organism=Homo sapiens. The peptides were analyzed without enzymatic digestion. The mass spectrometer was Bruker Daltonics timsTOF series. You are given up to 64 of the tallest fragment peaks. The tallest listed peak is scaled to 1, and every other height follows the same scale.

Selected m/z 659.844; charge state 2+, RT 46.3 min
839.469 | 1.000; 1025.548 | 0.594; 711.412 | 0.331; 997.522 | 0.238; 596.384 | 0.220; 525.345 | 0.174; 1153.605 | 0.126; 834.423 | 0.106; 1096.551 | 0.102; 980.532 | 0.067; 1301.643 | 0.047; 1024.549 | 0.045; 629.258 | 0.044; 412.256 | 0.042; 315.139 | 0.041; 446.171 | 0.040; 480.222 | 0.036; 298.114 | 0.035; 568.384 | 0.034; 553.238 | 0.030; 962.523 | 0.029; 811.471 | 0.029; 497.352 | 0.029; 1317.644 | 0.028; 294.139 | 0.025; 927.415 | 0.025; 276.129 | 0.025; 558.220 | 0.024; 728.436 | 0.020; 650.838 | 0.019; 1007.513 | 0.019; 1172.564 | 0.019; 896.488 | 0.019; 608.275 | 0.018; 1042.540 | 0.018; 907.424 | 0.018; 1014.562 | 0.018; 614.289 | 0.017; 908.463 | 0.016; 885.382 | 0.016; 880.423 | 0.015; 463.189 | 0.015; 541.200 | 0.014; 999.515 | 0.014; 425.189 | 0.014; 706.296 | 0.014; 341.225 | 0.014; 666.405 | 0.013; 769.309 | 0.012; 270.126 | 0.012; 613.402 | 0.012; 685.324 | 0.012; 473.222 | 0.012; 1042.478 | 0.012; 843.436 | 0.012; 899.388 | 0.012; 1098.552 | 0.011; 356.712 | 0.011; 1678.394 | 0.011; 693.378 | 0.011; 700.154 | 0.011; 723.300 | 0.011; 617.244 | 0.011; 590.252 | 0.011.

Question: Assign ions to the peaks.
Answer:
839.469 → b8
1025.548 → b9
711.412 → b7
596.384 → b6
525.345 → b5
1153.605 → b10
412.256 → b4
315.139 → int(QW)
480.222 → y3
568.384 → a6
811.471 → a8
497.352 → a5
294.139 → y2
276.129 → y2-H2O
558.220 → int(DQWQ)
650.838 → precursor-H2O++
1007.513 → b9-H2O
608.275 → y4
907.424 → y7
463.189 → y3-NH3
341.225 → b3
723.300 → y5

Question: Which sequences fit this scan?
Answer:
  RLAALADQWQF - 99%